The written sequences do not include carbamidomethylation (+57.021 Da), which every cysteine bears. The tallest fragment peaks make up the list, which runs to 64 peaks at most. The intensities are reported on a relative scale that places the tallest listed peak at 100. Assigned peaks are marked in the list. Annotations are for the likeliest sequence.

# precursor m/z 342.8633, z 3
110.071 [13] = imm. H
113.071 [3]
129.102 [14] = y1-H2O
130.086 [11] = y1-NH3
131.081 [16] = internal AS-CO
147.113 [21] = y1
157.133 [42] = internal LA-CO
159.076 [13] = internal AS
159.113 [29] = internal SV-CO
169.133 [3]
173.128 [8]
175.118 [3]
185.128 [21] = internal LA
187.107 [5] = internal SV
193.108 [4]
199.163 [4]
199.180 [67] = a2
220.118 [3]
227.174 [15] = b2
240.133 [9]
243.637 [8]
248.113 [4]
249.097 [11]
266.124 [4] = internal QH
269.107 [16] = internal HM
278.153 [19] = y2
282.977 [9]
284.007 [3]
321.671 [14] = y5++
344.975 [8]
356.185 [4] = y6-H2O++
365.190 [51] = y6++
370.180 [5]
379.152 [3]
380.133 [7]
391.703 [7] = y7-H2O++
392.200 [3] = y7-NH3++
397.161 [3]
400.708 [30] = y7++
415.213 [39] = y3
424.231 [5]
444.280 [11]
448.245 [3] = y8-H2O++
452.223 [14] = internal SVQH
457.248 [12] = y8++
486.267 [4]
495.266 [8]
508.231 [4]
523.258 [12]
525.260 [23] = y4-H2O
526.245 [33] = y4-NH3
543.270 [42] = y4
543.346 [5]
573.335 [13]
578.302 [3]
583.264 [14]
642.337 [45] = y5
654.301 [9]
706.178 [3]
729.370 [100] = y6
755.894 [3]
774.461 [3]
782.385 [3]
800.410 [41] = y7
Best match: ILASVQHMK
Conf.: almost certain
Monoisotopic mass: 1025.5692 Da; Error: -1.1 ppm; Matched intensity: 80%; Cleavages seen: 8 of 8; From protein: Ephrin type-B receptor 4 (EPHB4, P54760); Protein positions: 961-969; Species: Homo sapiens; Observed mass: 1025.568 Da; Order not fixed by the main ion series: none

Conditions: The sample was prepared from Homo sapiens. Proteolysis: trypsin. The peptide ions were fragmented by HCD.